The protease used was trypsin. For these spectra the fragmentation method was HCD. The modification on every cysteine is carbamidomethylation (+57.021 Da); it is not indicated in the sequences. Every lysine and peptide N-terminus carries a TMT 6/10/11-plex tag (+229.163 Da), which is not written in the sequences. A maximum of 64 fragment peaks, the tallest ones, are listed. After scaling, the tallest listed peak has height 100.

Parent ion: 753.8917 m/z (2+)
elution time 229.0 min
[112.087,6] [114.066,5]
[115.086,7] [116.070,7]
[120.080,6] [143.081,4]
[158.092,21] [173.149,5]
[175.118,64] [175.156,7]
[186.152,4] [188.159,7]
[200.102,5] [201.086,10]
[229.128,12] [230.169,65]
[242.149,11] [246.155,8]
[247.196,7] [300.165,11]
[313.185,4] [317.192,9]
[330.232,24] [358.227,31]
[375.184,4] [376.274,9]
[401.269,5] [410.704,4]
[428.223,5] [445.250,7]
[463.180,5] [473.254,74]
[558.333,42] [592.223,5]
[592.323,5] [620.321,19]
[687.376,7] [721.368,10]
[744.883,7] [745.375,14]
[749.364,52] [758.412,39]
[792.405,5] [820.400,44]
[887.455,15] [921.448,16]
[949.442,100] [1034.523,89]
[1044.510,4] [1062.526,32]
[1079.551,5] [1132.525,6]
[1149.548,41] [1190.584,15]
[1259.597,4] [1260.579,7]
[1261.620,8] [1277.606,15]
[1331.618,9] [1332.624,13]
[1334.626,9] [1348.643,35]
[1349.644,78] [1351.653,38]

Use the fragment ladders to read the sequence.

Precursor at m/z 753.8917 and 2+, hence neutral mass 1505.769 Da.

We read the y series from the C-terminus, starting from water plus a proton (19.018):
y1 175.118: +156.100 = R
y2 246.155: +71.037 = A
y3 317.192: +71.037 = A
y4 445.250: +128.058 = Q
y5 558.333: +113.083 = L/I
y6 687.376: +129.043 = E
y7 758.412: +71.036 = A
y8 887.455: +129.043 = E
y9 1034.523: +147.068 = F
y10 1149.548: +115.025 = D
What remains between the final y ion and the whole peptide (MH+)? 357.23 = Q with the terminal +229.16

From the N-terminus, the b series, with one proton (1.007) as its origin:
b1 358.227: +357.220 = Q with the terminal +229.16
b2 473.254: +115.027 = D
b3 620.321: +147.067 = F
b4 749.364: +129.043 = E
b5 820.400: +71.036 = A
b6 949.442: +129.042 = E
b7 1062.526: +113.084 = L/I
b8 1190.584: +128.058 = Q
b9 1261.620: +71.036 = A
Subtract the last b ion from the whole peptide (MH+, less water): 227.15 = a gap, perhaps A + R, or L/I + N, or Q + V

Answer: the peptide is QDFEAELQAAR, with calculated mass 1505.768 Da. The steps do not tell L from I, so the letters chosen there are not shown by the ladders.

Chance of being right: 99%
Peak labels:
  175.118 y1
  246.155 y2
  317.192 y3
  445.250 y4
  558.333 y5
  687.376 y6
  758.412 y7
  887.455 y8
  1034.523 y9
  1149.548 y10
  358.227 b1
  473.254 b2
  620.321 b3
  749.364 b4
  820.400 b5
  949.442 b6
  1062.526 b7
  1190.584 b8
  1261.620 b9
  158.092 y1-NH3
  229.128 y2-NH3
  300.165 y3-NH3
  428.223 y4-NH3
  1132.525 y10-NH3
  1044.510 b7-H2O
  330.232 a1
  592.323 a3
  721.368 a4
  792.405 a5
  921.448 a6
  744.883 precursor-H2O++
  745.375 precursor-NH3++
  115.086 AA-CO internal
  143.081 AA internal
  200.102 QA internal
  201.086 EA internal
  242.149 LQ internal
  313.185 LQA internal
  463.180 DFEA internal
  112.087 immonium R-NH3
  120.080 immonium F
  230.169 cleaved tag